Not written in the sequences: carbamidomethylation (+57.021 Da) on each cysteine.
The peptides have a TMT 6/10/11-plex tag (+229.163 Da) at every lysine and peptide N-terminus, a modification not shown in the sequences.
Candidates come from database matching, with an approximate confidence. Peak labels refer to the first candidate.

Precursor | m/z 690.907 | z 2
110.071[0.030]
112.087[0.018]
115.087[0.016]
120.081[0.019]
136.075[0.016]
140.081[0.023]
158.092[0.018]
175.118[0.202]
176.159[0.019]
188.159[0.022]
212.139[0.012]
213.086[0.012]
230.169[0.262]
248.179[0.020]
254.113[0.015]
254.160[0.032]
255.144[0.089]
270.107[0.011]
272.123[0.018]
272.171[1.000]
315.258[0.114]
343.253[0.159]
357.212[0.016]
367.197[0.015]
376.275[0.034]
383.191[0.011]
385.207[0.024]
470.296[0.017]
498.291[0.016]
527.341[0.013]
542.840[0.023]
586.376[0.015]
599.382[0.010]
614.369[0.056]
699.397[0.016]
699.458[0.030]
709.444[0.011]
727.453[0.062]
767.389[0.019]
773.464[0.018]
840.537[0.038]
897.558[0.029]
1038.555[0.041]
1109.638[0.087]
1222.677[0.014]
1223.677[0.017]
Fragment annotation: 272.17 [y2] | 230.17 [whole tag] | 175.12 [y1] | 343.25 [b1] | 315.26 [a1] | 255.14 [y2-NH3] | 1109.64 [b9] | 727.45 [b5] | 614.37 [b4] | 1038.56 [y10] | 840.54 [b6] | 254.16 [y2-H2O] | 699.46 [a5] | 897.56 [b7] | 385.21 [internal PSSL] | 112.09 [imm(R-NH3)] | 158.09 [y1-NH3] | 272.12 [internal PSS] | 498.29 [internal PSSLL] | 586.38 [a4] | 254.11 [internal PSS-H2O] | 527.34 [b3] | 213.09 [internal PD] | 709.44 [b5-H2O] | 383.19 [internal LGPD] | 270.11 [internal GPD]
Putative IDs:
* LPSSLLGPDPR	firm, 99%
Modifications: only the fixed ones
Chemical formula: C59[13C]4H106N15[15N]O18
Calculated mass: 1379.7976 Da
Share of listed intensity explained: 86%
Bond coverage: 8 of 10
Species: Homo sapiens
Observed mass: 1379.799 Da
Order not fixed by the main ion series: P2-S3, P8-D9

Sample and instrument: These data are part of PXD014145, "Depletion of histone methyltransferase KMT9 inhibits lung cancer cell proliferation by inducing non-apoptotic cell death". Biological source: Homo sapiens. Experimental condition: strain: A549; material: cells; time: 3 days after transfection; medium: DMEM with 10% fetal calf serum; mixed conditions: siControl and siKMT9alpha knock-down, 4 replicates each. enzyme=trypsin. Mass spectrometer Q Exactive, fragmentation HCD.